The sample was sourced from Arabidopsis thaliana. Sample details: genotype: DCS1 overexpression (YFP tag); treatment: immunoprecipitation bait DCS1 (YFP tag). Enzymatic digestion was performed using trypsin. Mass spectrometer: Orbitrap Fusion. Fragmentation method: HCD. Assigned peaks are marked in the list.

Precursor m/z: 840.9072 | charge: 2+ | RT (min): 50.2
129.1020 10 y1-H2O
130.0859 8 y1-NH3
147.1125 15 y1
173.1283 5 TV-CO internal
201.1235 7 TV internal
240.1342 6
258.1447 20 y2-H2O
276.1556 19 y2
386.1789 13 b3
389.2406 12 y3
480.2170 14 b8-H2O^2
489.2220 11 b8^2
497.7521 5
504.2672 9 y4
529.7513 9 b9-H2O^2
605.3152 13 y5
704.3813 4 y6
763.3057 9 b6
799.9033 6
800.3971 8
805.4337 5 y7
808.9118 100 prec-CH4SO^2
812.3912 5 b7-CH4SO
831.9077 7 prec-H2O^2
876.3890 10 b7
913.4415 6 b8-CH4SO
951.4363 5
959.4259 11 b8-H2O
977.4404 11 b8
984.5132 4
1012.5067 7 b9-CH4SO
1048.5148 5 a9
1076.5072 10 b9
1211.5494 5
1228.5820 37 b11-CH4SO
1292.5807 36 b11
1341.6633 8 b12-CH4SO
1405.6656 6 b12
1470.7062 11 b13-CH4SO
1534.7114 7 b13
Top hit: RNDTM(ox)ELTVTDIEK
Assignment confidence: confident, 99%
Also possible: n/a
Modifications: oxidation on M5
Monoisotopic mass: 1679.8036 Da
Explained intensity: 92%
Source protein: ATP synthase subunit delta, chloroplastic (ATPD, Q9SSS9)
Protein positions: 65-78
Taxon: Arabidopsis thaliana
Order not fixed by the main ion series: R1-D3, T4-E6